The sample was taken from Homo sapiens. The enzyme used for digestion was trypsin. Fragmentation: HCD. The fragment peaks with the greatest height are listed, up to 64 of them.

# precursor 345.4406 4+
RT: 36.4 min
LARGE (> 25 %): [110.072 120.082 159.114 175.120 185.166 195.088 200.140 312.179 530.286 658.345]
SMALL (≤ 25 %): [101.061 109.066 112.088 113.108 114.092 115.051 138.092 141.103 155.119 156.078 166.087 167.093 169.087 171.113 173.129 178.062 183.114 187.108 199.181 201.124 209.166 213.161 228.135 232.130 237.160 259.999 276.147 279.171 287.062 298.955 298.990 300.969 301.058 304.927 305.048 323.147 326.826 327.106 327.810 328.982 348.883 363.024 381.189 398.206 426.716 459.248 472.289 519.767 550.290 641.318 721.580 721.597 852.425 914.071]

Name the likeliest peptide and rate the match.
NLLSVGHQAFHR
Confidence: secure, 99%
Other contenders: none

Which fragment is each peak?
159.11 int(SV-CO); 110.07 immonium H; 200.14 a2; 658.35 y5; 530.29 y4; 175.12 y1; 195.09 int(GH); 120.08 immonium F; 312.18 y2; 852.43 y7; 183.11 int(LS-H2O); 167.09 int(GH-CO); 459.25 y3; 187.11 int(SV); 519.77 y9 2+; 426.72 y7 2+; 173.13 int(LS-CO); 641.32 y5-NH3; 323.15 int(GHQ); 228.14 b2; 381.19 int(SVGH); 112.09 immonium R-NH3; 398.21 y6 2+; 201.12 int(LS)

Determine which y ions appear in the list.
y1, y2, y3, y4, y5, y6, y7 and y9.